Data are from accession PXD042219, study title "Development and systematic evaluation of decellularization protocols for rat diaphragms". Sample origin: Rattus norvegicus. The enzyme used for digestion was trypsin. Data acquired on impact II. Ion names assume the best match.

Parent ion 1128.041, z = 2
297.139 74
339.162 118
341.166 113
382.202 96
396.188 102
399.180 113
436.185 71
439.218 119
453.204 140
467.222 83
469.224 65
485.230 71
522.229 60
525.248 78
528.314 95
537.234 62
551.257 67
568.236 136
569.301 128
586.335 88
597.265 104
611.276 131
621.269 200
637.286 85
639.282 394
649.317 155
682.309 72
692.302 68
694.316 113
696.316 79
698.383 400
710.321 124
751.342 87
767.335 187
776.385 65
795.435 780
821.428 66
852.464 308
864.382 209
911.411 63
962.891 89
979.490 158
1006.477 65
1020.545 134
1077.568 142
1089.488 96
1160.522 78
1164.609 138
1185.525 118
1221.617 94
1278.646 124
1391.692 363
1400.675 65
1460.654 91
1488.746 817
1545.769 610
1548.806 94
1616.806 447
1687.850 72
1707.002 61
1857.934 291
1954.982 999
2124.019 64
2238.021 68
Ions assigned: y_5 = 528.314, y_7 = 698.383, y_8 = 795.435, y_9 = 852.464, y_11 = 1020.545, y_12 = 1077.568, y_13 = 1164.609, y_14 = 1221.617, y_15 = 1278.646, y_16 = 1391.692, y_17 = 1488.746, y_18 = 1545.769, y_19 = 1616.806, y_20 = 1687.850, y_22 = 1857.934, y_23 = 1954.982, y_24 2+ = 1006.477, b_7 = 568.236, b_8 = 639.282, b_9 = 710.321, b_10 = 767.335, b_11 = 864.382, b_19 = 1460.654, b_8-H2O = 621.269, b_9-H2O = 692.302, a_8 = 611.276, int P(ox)GPQ = 396.188, int PP(ox)GAAG = 467.222
Best hit: GEGGPP(ox)GAAGPP(ox)GGSGPAGPP(ox)GPQGVK (leaning)